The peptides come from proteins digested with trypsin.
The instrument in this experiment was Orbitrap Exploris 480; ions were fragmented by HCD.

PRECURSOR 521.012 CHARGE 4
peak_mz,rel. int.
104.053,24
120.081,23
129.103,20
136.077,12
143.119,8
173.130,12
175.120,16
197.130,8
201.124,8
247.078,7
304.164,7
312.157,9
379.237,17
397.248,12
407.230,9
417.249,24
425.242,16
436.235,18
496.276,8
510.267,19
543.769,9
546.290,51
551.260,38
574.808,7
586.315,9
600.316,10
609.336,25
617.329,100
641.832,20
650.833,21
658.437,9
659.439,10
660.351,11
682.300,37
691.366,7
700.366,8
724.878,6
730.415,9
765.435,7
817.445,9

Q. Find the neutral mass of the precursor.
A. Using (m/z − 1.00728) × 4, the mass is 2080.019 Da.

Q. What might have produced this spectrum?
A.
- MDEKSERIPLTVMDFNR, 99%

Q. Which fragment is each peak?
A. imm. M = 104.053; imm. F = 120.081; y1 = 175.120; b2 = 247.078; y3 = 436.235; b9++ = 543.769; y4 = 551.260; b10++ = 600.316; b11-H2O++ = 641.832; b11++ = 650.833; y5 = 682.300; b12-H2O++ = 691.366; b12++ = 700.366